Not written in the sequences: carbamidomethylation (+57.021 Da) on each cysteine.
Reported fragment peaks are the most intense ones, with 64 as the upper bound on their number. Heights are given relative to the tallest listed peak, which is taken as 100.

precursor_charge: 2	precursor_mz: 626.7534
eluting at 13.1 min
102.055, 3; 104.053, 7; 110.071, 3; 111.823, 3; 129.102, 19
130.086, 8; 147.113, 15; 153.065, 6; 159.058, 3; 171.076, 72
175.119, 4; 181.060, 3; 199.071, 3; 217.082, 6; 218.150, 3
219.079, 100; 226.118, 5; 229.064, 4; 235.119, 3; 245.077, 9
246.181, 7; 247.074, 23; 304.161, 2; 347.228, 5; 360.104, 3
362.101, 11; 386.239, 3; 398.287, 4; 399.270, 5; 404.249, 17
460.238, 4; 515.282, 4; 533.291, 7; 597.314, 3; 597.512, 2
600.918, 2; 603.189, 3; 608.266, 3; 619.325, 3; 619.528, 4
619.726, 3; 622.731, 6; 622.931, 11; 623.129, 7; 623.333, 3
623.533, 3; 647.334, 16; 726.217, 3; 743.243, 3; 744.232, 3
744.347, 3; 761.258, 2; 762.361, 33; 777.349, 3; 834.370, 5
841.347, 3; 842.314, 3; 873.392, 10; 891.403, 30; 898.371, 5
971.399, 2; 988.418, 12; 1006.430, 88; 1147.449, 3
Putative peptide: DMN(deam)EDNEGTVK, secure
Mods: deamidation on N3
Chemical formula: C48H77N13O24S
Monoisotopic mass: 1251.4925 Da
Mass error: -0.2 ppm
Share of listed intensity explained: 68%
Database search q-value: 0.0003
Observed mass: 1251.492 Da
Stretches of unproven order: D1-M2
Ion assignments: y1 = 147.11; y2 = 246.18; y3 = 347.23; y4 = 404.25; y5 = 533.29; y6 = 647.33; y7 = 762.36; y8 = 891.40; y9 = 1006.43; b2 = 247.07; b3 = 362.10; y1-H2O = 129.10; y1-NH3 = 130.09; y4-H2O = 386.24; y5-H2O = 515.28; y7-H2O = 744.35; y8-H2O = 873.39; y9-H2O = 988.42; b2-H2O = 229.06; a2 = 219.08; internal N(deam)E-CO = 217.08; internal N(deam)E = 245.08; internal N(deam)ED = 360.10; immonium E = 102.06; immonium M = 104.05

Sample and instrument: Sample organism: Homo sapiens. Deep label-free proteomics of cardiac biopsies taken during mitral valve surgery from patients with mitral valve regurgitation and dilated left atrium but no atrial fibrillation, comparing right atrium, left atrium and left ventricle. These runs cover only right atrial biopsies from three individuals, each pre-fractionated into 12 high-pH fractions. Sample details: material: right atrium biopsy; clinical group: mitral valve regurgitation; fraction: 3. Peptides were produced with trypsin as the protease. Instrument used: Q Exactive. Fragmentation used: HCD.